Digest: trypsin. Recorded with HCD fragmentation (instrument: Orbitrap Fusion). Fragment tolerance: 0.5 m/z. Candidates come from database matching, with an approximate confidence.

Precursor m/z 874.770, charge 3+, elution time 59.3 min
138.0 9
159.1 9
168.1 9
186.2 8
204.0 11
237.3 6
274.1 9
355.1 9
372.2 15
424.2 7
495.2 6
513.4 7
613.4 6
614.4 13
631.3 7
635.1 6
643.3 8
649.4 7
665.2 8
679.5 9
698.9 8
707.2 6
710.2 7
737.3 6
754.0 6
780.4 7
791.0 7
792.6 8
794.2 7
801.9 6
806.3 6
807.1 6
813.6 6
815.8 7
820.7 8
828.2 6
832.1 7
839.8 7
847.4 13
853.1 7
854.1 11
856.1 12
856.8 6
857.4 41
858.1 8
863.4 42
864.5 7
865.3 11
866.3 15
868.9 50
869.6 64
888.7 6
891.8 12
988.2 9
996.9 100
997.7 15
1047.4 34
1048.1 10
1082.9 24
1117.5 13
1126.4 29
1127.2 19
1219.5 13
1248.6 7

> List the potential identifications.
QGWSATPIANGSLGHDIHHPRGDAK, probability 99%

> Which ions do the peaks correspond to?
ion	m/z
immonium W	159.1
b2-H2O	168.1
b2	186.2
b3-NH3	355.1
b3	372.2
b6-H2O	613.4
b6	631.3
y6	643.3
y7	780.4
y16-NH3++ or y16-H2O++	847.4
y16++	856.1
precursor-H2O+++	868.9
y17++	891.8
y19++	996.9
y20++	1047.4
y21++	1082.9
y22++	1126.4
y23++	1219.5

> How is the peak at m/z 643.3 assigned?
Peak m/z 643.3 -> y6: the last 6 residues (PRGDAK), charge 1+.

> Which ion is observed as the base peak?
Ion y19++ is the peak at m/z 996.9: the last 19 residues (PIANGSLGHDIHHPRGDAK), charge 2+.